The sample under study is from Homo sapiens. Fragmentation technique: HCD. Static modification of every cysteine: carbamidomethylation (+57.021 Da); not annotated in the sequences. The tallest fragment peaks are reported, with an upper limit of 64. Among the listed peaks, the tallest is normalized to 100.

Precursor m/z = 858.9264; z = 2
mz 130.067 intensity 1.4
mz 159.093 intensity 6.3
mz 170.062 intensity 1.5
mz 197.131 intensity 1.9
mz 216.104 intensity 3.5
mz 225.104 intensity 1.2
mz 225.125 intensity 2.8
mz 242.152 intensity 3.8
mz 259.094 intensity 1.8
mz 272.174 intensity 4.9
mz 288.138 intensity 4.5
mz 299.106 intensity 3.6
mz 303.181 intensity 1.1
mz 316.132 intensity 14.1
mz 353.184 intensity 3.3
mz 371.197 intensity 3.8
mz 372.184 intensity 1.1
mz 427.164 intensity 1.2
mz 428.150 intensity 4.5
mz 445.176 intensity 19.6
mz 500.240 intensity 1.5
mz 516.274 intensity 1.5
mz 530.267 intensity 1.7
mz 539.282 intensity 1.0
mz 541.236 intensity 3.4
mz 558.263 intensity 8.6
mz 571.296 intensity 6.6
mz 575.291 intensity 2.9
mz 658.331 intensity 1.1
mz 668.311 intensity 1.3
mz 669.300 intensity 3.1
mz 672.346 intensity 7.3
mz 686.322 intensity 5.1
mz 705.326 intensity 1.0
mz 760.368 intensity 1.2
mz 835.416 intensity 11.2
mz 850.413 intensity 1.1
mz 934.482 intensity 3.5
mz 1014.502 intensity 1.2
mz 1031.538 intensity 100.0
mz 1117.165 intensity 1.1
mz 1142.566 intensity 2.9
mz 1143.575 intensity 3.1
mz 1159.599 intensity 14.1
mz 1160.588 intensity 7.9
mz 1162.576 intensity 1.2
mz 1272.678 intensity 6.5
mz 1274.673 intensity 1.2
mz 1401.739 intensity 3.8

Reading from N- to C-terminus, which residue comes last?
Arginine, symbol R.

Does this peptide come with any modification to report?
No reportable modification.

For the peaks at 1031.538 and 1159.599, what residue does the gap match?
Measured gap 128.061 versus residue mass 128.059: a match to glutamine (Q).

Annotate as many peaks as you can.
- y2 +PR, 272.174
- y5 +NAN, 571.296
- y6 +T, 672.346
- y7 +Y, 835.416
- y8 +V, 934.482
- y9 +P, 1031.538
- y9 2+, 516.274
- y10 +Q, 1159.599
- y11 +L, 1272.678
- y12 +E, 1401.739
- b2 +WE, 316.132
- b3 +E, 445.176
- b4 +L, 558.263
- b5 +Q, 686.322
- y9-NH3, 1014.502
- y10-NH3, 1142.566
- b3-H2O, 427.164
- b5-H2O, 668.311
- b5-NH3, 669.300
- a2, 288.138
- a4, 530.267
- prec-NH3 2+, 850.413
- internal-PV, 197.131
- internal-LQ, 242.152
- internal-EE, 259.094
- internal-ELQ-H2O, 353.184
- internal-ELQ, 371.197
- internal-EELQ, 500.240
- internal-PVYTN, 575.291
- immonium W, 159.093
- y10-NH3 isotope, 1143.575

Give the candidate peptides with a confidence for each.
WEELQPVYTNANPR, 99%

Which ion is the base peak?
Peak m/z 1031.538 -> y9: the last 9 residues (PVYTNANPR), charge 1+.